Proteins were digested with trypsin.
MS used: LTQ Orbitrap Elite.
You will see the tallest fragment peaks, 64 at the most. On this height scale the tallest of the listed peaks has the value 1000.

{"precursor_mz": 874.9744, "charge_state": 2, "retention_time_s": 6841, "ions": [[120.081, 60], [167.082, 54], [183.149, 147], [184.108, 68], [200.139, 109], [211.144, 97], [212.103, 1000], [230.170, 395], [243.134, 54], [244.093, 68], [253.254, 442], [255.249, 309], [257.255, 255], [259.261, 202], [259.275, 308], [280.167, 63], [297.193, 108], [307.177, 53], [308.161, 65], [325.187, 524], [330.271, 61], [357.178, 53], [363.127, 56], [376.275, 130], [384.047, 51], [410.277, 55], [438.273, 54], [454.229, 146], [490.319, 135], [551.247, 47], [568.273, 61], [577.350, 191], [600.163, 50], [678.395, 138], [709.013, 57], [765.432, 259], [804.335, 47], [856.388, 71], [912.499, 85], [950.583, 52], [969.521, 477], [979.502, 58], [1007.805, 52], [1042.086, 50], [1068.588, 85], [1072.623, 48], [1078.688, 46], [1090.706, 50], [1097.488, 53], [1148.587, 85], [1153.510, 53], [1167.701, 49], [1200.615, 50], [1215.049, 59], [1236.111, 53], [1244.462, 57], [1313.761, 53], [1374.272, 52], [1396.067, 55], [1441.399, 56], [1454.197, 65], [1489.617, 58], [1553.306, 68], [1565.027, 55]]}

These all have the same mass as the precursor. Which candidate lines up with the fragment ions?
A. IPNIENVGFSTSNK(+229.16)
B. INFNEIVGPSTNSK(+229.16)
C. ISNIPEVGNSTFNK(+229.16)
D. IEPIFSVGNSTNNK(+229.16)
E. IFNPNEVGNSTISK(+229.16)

Choice A, IPNIENVGFSTSNK(+229.16). Per candidate, the matched b and y ions number 11 for A, 4 for B, 2 for C, 3 for D and 1 for E.

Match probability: 0.99
Fragment ions: immonium F 120.081; a(2) 183.149; b(2) 211.144; tag ion 230.170; a(3) 297.193; b(3)-18 307.177; b(3)-17 308.161; b(3) 325.187; int. NIE 357.178; y(1) 376.275; a(4) 410.277; b(4) 438.273; int. PNIE 454.229; y(2) 490.319; int. PNIEN 568.273; y(3) 577.350; y(4) 678.395; y(5) 765.432; y(6) 912.499; y(7) 969.521; y(8) 1068.588